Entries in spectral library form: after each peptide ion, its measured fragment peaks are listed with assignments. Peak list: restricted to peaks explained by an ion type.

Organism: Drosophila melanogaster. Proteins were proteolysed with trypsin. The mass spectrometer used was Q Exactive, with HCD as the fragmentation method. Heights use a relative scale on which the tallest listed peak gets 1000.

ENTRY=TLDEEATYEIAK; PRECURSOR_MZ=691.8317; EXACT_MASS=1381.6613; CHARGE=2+
102.06, 47 (imm. E); 129.10, 188 (y1-18); 130.09, 87 (y1-17); 136.08, 232 (imm. Y); 147.11, 198 (y1); 187.14, 1000 (a2); 197.13, 38 (b2-18); 200.14, 33 (y2-18); 201.12, 58 (y2-17); 215.14, 214 (b2)
218.15, 81 (y2); 330.17, 91 (b3); 331.23, 65 (y3); 374.12, 46 (internal DEE); 394.16, 47 (internal TYE); 445.15, 34 (internal DEEA); 460.28, 55 (y4); 465.20, 44 (internal EATY); 623.34, 59 (y5); 724.39, 76 (y6)
795.43, 91 (y7); 924.46, 78 (y8); 1053.51, 50 (y9); 1168.54, 157 (y10)
END
How sure: 90%

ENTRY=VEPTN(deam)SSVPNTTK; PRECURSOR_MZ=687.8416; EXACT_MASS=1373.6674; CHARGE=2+
102.06, 65 (imm. E); 129.10, 188 (y1-18); 147.11, 58 (y1); 171.11, 348 (internal PT-28); 181.10, 76 (internal PT-18); 199.11, 361 (internal PT); 201.12, 465 (a2); 229.12, 209 (b2); 248.16, 94 (y2); 313.15, 98 (internal PNT)
401.17, 69 (internal PTN(deam)S); 543.28, 76 (y5-17); 560.30, 1000 (y5); 573.79, 576 (y11^2); 587.27, 72 (internal PTN(deam)SSV); 746.40, 106 (y7); 833.43, 277 (y8); 948.47, 571 (y9); 1049.51, 367 (y10); 1146.56, 246 (y11)
END
How sure: 99%

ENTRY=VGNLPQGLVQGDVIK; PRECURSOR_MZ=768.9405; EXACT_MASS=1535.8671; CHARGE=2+
101.07, 74 (imm. Q); 129.10, 186 (a2); 130.09, 105 (y1-17); 147.11, 220 (y1); 157.10, 111 (b2); 243.15, 38 (a3); 260.20, 81 (y2); 271.14, 1000 (b3); 283.14, 69 (internal PQG); 285.16, 50 (internal GNL)
301.11, 47 (internal QGD); 339.20, 128 (internal LPQ); 356.23, 270 (a4); 359.27, 44 (y3); 384.22, 88 (b4); 396.22, 92 (internal LPQG); 400.18, 42 (internal VQGD); 495.30, 62 (internal PQGLV); 531.32, 92 (y5); 568.82, 39 (y11-17^2)
577.33, 217 (y11^2); 623.35, 57 (internal PQGLVQ); 642.35, 57 (y6-17); 659.37, 126 (y6); 758.44, 126 (y7); 928.54, 199 (y9); 1039.58, 54 (y10-17); 1056.60, 52 (y10); 1136.64, 34 (y11-17); 1153.66, 604 (y11)
END
How sure: 99%

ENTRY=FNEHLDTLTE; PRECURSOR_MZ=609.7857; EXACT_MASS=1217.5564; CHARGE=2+
102.06, 234 (imm. E); 110.07, 278 (imm. H); 120.08, 571 (imm. F); 130.05, 264 (y1-18); 148.06, 1000 (y1); 231.10, 312 (y2-18); 249.11, 950 (y2); 262.12, 84 (b2); 366.18, 80 (internal HLD); 381.15, 66 (internal NEH)
445.23, 44 (y4-18); 495.22, 41 (internal EHLD); 500.22, 117 (a4); 528.22, 229 (b4); 613.31, 174 (a5); 641.30, 182 (b5); 756.33, 250 (b6); 829.38, 55 (a7); 839.37, 263 (b7-18); 857.38, 265 (b7)
952.45, 88 (b8-18); 970.47, 80 (b8)
END
How sure: 99%